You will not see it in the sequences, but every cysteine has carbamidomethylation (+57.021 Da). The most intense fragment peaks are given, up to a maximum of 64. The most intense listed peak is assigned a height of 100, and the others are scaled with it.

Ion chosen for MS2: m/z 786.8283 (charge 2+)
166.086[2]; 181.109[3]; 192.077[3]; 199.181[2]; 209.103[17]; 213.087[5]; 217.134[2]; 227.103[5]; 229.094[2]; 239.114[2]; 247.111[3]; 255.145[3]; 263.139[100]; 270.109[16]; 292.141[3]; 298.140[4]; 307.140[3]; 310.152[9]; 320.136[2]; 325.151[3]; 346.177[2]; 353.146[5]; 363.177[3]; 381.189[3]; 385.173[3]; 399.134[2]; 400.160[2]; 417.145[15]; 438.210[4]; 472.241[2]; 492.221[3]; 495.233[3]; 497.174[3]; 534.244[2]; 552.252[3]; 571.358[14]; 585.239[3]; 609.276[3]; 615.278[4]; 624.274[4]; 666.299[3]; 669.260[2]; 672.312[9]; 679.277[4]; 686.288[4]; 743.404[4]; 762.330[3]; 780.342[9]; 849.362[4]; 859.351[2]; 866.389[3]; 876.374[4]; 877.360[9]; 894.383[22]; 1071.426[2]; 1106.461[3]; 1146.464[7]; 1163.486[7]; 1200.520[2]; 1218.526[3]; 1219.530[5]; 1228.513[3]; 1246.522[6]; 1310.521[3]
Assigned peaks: 166.086 y(1), 263.139 y(2), 679.277 y(6), 209.103 b(2), 310.152 b(3), 381.189 b(4), 438.210 b(5), 495.233 b(6), 552.252 b(7), 609.276 b(8), 666.299 b(9), 780.342 b(10), 894.383 b(11), 1106.461 b(13), 1163.486 b(14), 1310.521 b(15), 346.177 y(3)-CH4SO, 615.278 y(6)-CH4SO, 292.141 b(3)-H2O, 363.177 b(4)-H2O, 534.244 b(7)-H2O, 762.330 b(10)-H2O, 876.374 b(11)-H2O, 877.360 b(11)-NH3, 1146.464 b(14)-NH3, 1246.522 b(15)-CH4SO, 181.109 a(2), 866.389 a(11), 213.087 int(PD), 229.094 int(NN), 239.114 int(HT), 270.109 int(PDG), 417.145 int(PDGM(+15.99))
Suggested sequence: AHTAGGGGGNNPDGM(+15.99)PF (99%)
PTMs: oxidation on M15
Precursor error: -0.2 ppm
Intensity explained: 72%
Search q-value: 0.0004
Protein match: RING-type E3 ubiquitin transferase (rnf-126, Q9N3D1)
Location: 162-178
Organism: Caenorhabditis elegans
Measured neutral mass: 1571.642 Da
Specificity: one end was not made by the enzyme
Order taken from the database: A1-H2, P12-D13

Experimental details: The sample material stems from Caenorhabditis elegans. Enzymatic digestion was performed using chymotrypsin.